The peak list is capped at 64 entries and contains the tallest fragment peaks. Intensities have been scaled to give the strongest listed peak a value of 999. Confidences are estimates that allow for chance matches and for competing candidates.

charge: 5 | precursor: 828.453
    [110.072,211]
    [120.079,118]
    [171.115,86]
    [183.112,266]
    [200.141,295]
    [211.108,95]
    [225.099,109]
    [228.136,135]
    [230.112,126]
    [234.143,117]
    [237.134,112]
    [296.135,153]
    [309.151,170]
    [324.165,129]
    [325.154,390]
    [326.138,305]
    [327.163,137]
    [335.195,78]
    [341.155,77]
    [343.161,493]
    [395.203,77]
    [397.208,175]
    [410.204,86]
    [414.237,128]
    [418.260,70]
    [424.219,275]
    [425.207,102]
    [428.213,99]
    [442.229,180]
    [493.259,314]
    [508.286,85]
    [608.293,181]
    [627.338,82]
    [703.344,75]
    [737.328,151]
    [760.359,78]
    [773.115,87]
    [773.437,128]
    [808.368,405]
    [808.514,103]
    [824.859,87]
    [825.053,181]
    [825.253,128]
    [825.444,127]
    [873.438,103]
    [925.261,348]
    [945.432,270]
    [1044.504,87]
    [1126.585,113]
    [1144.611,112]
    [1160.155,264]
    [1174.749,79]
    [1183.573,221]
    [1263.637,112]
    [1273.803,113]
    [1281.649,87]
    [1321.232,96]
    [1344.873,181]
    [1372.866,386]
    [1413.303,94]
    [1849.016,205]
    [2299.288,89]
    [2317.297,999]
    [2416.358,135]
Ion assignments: 234.143 y2 | 335.195 y3 | 493.259 y5 | 608.293 y6 | 737.328 y7 | 808.368 y8 | 945.432 y9 | 1044.504 y10 | 2317.297 y22 | 773.115 y22^3 | 2416.358 y23 | 1849.016 y36^2 | 228.136 b2 | 343.161 b3 | 442.229 b4 | 296.135 y6-17^2 | 2299.288 y22-18 | 211.108 b2-17 | 325.154 b3-18 | 326.138 b3-17 | 424.219 b4-18 | 425.207 b4-17 | 1183.573 b12-18 | 200.141 a2 | 414.237 a4 | 824.859 precursor-18^5 | 825.053 precursor-17^5 | 171.115 int GI | 225.099 int SH | 230.112 int TQ | 237.134 int HV | 324.165 int SHV | 395.203 int ASHV | 428.213 int PTQT | 110.072 immonium H | 120.079 immonium F | 825.253 precursor-17^5 M+1
Sequence: QVDVPTQTGAFGILASHVPTLQVLRPGLVVVHAEDGTTSK
Chance of being right: 0.90
Formula: C184H301N51O57
Calculated mass: 4137.2222 Da
Bonds covered: 13 of 39
Precursor neutral mass: 4137.229 Da
Residues the ladder does not order: Q1-V2, P5-H17, P19-V30, G36-T37, S39-K40

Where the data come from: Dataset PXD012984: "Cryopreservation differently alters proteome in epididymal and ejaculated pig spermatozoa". Sample source (organism): Sus scrofa domesticus. Cleavage enzyme: trypsin. Instrument of acquisition: TripleTOF 5600.